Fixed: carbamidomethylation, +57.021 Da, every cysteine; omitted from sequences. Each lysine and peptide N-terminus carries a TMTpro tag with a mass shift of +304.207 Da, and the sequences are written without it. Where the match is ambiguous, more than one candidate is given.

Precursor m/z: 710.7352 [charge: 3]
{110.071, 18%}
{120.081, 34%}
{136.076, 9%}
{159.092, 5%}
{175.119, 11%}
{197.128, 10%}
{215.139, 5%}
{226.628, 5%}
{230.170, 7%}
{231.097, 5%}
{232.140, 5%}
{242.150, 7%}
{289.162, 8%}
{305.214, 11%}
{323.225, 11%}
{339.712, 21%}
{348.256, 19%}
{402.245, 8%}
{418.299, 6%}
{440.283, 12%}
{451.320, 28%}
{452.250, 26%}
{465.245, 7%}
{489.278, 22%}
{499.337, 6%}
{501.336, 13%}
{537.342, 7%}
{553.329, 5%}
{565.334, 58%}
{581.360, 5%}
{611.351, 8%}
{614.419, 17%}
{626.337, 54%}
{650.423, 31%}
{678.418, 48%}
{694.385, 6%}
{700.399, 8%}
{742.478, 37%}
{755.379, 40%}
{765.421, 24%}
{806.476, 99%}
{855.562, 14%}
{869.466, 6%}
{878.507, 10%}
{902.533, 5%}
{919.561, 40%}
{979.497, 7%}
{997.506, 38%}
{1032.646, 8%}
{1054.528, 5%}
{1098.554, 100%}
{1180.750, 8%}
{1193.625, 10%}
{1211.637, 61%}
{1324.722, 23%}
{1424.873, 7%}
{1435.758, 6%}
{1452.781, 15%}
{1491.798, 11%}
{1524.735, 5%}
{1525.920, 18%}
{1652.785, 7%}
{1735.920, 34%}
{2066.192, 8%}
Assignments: 175.119 = y1 | 232.140 = y2 | 402.245 = y4 | 489.278 = y5 | 626.337 = y6 | 755.379 = y7 | 997.506 = y9 | 1098.554 = y10 | 1211.637 = y11 | 1324.722 = y12 | 1452.781 = y13 | 452.250 = b1 | 565.334 = b2 | 678.418 = b3 | 806.476 = b4 | 919.561 = b5 | 1032.646 = b6 | 979.497 = y9-H2O | 1193.625 = y11-H2O | 1435.758 = y13-NH3 | 501.336 = b2-CH4SO | 614.419 = b3-CH4SO | 742.478 = b4-CH4SO | 855.562 = b5-CH4SO | 902.533 = b5-NH3 | 537.342 = a2 | 650.423 = a3 | 197.128 = internal LT-H2O | 215.139 = internal LT | 231.097 = internal TE | 242.150 = internal IQ | 110.071 = imm H | 305.214 = cleaved tag
Interpretation: M(+15.99)LIQILTELEHSGIGR
How sure: 0.99
Modifications: oxidation on M1
Elemental formula: C87[13C]7H161N23[15N]2O28S
Backbone bonds with an ion: 13 of 15
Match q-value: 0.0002
Source protein: Serine/threonine-protein kinase mTOR (Mtor, P42346)
Residues: 733-748
Species: Rattus norvegicus

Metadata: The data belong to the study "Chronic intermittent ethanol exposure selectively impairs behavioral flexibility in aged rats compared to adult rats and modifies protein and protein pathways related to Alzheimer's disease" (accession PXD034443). Source organism: Rattus norvegicus. Conditions of this sample: material: hippocampus; time: aged (70 weeks old at start); tmt mix: ethanol gavage and water gavage rats; fraction: 14. The proteins were cleaved with trypsin. Instrument = Q Exactive HF.